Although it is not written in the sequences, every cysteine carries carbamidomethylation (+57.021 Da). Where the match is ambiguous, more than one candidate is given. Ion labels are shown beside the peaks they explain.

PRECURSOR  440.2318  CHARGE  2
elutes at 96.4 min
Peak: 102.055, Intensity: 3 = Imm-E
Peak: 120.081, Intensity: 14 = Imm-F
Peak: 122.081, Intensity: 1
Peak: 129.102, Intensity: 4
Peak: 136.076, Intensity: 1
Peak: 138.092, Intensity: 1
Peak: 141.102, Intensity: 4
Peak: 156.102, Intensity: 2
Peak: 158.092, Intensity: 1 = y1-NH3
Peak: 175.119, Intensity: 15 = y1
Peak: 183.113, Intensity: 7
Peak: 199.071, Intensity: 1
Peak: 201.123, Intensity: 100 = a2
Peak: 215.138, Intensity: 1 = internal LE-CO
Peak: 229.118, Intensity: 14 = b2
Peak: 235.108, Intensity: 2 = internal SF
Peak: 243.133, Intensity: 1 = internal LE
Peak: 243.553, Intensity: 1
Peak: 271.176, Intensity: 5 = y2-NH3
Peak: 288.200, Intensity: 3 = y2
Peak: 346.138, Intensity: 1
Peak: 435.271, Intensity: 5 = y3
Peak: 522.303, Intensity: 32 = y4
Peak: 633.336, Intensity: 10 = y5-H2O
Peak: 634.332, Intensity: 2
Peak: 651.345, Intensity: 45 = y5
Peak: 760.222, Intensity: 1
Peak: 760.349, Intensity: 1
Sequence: DLESFLR
Est. probability: 99%
Competing matches: none found
Elemental formula: C39H62N10O13
Calculated monoisotopic mass: 878.4498 Da
Precursor error: -0.8 ppm
Share of listed intensity explained: 90%
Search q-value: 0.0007
Observed mass: 878.449 Da

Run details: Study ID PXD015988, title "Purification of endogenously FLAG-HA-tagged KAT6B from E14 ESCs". Sampled organism(s): Mus musculus. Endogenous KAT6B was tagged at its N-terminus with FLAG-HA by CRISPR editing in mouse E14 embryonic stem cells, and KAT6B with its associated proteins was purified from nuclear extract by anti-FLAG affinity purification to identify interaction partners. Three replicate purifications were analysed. Experimental condition: strain: E14 embryonic stem cells; material: nuclear extract; genotype: endogenous N-terminal FLAG-HA-tagged Kat6b; treatment: FLAG affinity purification, bait KAT6B; extract: anti-FLAG pull-down eluate, in-gel trypsin digest. Enzyme used for proteolysis: trypsin. Mass spectrometer: Orbitrap Fusion Lumos. Fragmentation method: HCD.